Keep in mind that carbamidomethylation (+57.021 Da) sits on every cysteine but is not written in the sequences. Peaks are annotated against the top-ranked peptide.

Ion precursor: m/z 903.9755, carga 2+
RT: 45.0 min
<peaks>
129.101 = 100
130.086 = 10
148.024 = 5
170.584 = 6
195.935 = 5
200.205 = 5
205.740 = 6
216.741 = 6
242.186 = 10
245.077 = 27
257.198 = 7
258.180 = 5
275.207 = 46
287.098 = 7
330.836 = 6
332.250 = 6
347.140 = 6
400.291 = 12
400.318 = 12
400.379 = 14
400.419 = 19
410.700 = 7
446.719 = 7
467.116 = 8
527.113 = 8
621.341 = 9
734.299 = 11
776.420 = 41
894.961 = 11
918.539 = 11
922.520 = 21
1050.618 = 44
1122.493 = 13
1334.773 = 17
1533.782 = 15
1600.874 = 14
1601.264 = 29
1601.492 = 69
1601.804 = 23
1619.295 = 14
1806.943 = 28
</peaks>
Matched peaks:
y2	275.207
y7	922.520
y8	1050.618
y11	1334.773
b2	245.077
y1-H2O	129.101
y1-NH3	130.086
y2-H2O	257.198
y2-NH3	258.180
prec-H2O²⁺	894.961
prec	1806.943
internal DGN	287.098
What it could be:
- EDLDGNIKYEELIKK [90%]
Chemical formula: C80H131N19O28
Calculated monoisotopic mass: 1805.9411 Da
Error: -2.6 ppm
Explained intensity: 45%
Bonds covered: 5 of 14
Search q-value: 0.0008
Protein match: Putative myosin light chain 1 (A0A3Q0KF84)
Precursor neutral mass: 1805.936 Da
Order not shown by the fragments: E1-D2, L3-D4, G5-I7, Y9-I13

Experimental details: The sample comes from Schistosoma mansoni. The sample: material: esophageal fragment of adult worm; time: adult, 45 days after mouse infection. Protease for the digest: trypsin. MS/MS acquired on Q Exactive HF.